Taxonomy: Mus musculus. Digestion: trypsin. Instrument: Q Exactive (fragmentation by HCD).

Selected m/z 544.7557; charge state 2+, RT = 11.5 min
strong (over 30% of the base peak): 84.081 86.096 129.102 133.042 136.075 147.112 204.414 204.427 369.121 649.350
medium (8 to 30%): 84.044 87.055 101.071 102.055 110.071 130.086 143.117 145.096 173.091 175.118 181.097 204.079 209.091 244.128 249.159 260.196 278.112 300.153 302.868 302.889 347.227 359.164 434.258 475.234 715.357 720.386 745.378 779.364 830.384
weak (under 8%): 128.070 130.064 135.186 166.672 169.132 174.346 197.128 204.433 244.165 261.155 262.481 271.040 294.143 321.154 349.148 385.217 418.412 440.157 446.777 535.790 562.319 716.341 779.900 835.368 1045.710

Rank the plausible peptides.
#1 [Gln->pyro-Glu]-QPC[Carbamidomethyl]ASQSSLK 0.99

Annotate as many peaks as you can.
m/z 147.112: y1
m/z 260.196: y2
m/z 347.227: y3
m/z 434.258: y4
m/z 562.319: y5
m/z 649.350: y6
m/z 720.386: y7
m/z 209.091: b2
m/z 369.121: b3
m/z 440.157: b4
m/z 129.102: y1-H2O
m/z 130.086: y1-NH3
m/z 84.044: a1
m/z 181.097: a2
m/z 84.081: imm K-NH3
m/z 86.096: imm L/I
m/z 101.071: imm Q
m/z 133.042: imm C(cam)

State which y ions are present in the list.
y1, y2, y3, y4, y5, y6 and y7.

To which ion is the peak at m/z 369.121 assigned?
m/z 369.121: b3, the first 3 residues (QPC), charge 1+.

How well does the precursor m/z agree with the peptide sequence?
Expected m/z 544.7557; deviation 0.0 ppm.